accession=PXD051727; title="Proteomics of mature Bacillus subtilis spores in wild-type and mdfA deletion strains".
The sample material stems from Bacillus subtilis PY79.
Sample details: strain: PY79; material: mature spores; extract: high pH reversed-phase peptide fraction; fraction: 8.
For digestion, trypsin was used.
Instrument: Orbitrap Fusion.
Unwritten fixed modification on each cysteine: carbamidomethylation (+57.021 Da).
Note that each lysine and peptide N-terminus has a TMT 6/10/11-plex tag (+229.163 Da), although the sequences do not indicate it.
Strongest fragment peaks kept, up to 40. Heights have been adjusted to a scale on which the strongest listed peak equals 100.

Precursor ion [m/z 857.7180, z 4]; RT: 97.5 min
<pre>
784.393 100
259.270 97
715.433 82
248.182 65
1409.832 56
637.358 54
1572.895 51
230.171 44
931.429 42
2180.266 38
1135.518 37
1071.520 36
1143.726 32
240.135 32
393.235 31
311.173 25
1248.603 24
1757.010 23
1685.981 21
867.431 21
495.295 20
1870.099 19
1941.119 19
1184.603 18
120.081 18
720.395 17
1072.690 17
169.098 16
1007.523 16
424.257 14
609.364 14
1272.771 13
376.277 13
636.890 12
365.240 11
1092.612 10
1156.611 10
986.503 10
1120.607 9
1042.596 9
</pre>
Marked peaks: y1 +K at 376.277, y4 +PQN at 715.433, y5 +K at 1072.690, y6 +A at 1143.726, y7 +E at 1272.771, y7^2+ at 636.890, y8 +H at 1409.832, y9 +Y at 1572.895, y10 +I at 1685.981, y11 +A at 1757.010, y12 +L at 1870.099, y16 at 2180.266, b1 +Y at 393.235, b3 +PF at 637.358, b4 +M[Oxidation] at 784.393, b5 +M[Oxidation] at 931.429, b7 +FG at 1135.518, b8 +L at 1248.603, b4-64 at 720.395, b5-64 at 867.431, b7-64 at 1071.520, b8-64 at 1184.603, a1 at 365.240, a3 at 609.364, internal PA at 169.098, internal PAA at 240.135, internal PAAA at 311.173, internal PAAAL at 424.257, internal PAAALA at 495.295, immonium F at 120.081, intact tag at 230.171
Peptide: YPFM[Oxidation]M[Oxidation]FGLPAAALAIYHEAKPQNK 0.99
Theoretical neutral mass: 3426.8441 Da
Matched intensity: 80%
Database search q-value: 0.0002
Protein's organism: Bacillus subtilis
Neutral mass: 3426.843 Da